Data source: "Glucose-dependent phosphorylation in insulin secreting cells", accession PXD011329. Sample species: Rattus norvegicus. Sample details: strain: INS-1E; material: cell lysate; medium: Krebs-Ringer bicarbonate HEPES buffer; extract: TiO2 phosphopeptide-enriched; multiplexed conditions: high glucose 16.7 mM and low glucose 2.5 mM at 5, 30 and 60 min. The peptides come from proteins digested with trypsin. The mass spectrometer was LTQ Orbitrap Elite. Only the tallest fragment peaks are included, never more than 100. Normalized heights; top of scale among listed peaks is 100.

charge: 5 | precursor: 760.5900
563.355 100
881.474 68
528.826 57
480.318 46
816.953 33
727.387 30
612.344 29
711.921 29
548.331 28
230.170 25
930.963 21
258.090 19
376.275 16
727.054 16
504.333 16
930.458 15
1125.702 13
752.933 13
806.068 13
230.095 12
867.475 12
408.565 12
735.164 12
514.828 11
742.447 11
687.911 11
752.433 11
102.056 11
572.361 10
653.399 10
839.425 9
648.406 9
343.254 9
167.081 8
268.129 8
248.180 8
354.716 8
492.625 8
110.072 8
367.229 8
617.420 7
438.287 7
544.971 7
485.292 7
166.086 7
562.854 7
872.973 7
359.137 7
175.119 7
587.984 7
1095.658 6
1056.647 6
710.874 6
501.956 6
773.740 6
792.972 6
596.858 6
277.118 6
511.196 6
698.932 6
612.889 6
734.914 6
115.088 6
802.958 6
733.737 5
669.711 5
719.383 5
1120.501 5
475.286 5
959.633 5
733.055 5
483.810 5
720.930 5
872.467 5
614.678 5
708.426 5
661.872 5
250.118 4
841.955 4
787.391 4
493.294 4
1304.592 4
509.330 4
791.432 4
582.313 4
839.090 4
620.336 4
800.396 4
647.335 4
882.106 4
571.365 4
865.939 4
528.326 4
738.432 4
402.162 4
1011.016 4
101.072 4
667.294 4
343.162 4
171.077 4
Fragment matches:
376.275	y1
959.633	y4
612.344	y6^2+
408.565	y6^3+
661.872	y7^2+
791.432	y10^2+
841.955	y11^2+
647.335	y13^3+
367.229	b1
480.318	b2
483.810	b4^2+
1095.658	b5
548.331	b5^2+
596.858	b6^2+
653.399	b7^2+
865.939	b10^2+
930.458	b11^2+
514.828	y5-H3PO4^2+
1125.702	y6-H3PO4
563.355	y6-H3PO4^2+
612.889	y7-H3PO4^2+
648.406	y8-H3PO4^2+
698.932	y9-H3PO4^2+
742.447	y10-H3PO4^2+
792.972	y11-H3PO4^2+
687.911	b8-H3PO4^2+
752.433	b9-H3PO4^2+
816.953	b10-H3PO4^2+
881.474	b11-H3PO4^2+
230.095	PC[+57.0215]-CO internal
258.090	PC[+57.0215] internal
359.137	PC[+57.0215]T internal
102.056	Imm-E
110.072	Imm-H
230.170	intact tag
752.933	b9-H3PO4^2+ 13C
930.963	b11^2+ 13C
Potential peptides:
  [+229.1629]-HIK[+229.1629]EEPLS[+79.9663]EEEPC[+57.0215]TSTAVPS[+79.9663]PEK[+229.1629]K[+229.1629] - firm, 99%
Mods: a TMT 6/10/11-plex tag on the N-terminus, a TMT 6/10/11-plex tag on K3, phosphorylation on S8, carbamidomethylation on C13, phosphorylation on S20, a TMT 6/10/11-plex tag on K23 and a TMT 6/10/11-plex tag on K24 | Molecular formula: C148[13C]16H270N34[15N]4O57P2S | Calculated monoisotopic mass: 3797.9011 Da | Matched intensity: 55% | Bonds covered: 14 of 23 | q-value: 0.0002 | From protein: Nucleolar protein 58 (Nop58, Q9QZ86) | Position in protein: 500-523 | Measured neutral mass: 3797.914 Da